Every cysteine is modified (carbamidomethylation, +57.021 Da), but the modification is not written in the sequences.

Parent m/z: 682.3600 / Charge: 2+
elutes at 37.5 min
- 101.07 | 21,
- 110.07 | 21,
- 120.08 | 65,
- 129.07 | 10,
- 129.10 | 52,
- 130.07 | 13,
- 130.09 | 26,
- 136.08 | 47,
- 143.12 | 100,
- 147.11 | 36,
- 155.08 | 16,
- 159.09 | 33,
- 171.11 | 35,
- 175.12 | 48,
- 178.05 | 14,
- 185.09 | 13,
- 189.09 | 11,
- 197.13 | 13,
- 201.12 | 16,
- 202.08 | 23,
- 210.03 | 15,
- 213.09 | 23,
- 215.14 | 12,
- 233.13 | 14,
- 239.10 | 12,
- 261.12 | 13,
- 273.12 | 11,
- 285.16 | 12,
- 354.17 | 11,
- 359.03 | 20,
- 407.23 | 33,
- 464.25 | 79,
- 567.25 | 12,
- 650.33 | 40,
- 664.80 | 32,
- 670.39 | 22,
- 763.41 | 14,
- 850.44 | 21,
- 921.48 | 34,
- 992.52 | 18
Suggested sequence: AVNSAASLWGPYK
Estimated confidence: 90%
Modified residues: none; Chemical formula: C63H94N16O18; Share of listed intensity explained: 64%; Bonds covered: 10 of 12; Protein: Nuclear pore complex protein Nup205 (NUP205, Q92621); Organism: Homo sapiens; Neutral mass: 1362.705 Da
Fragment assignments: 129.10 -> y1-H2O; 130.09 -> y1-NH3; 136.08 -> immonium Y; 143.12 -> a2; 147.11 -> y1; 155.08 -> internal GP; 159.09 -> immonium W; 171.11 -> b2; 201.12 -> internal SL; 202.08 -> internal NS; 233.13 -> internal PY-CO; 261.12 -> internal PY; 273.12 -> internal NSA; 285.16 -> b3; 354.17 -> b4-H2O; 407.23 -> y3; 464.25 -> y4; 650.33 -> y5; 763.41 -> y6; 850.44 -> y7; 921.48 -> y8; 992.52 -> y9

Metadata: Sample: Homo sapiens. Recorded for this sample: material: ejaculated spermatozoa. These are HCD spectra.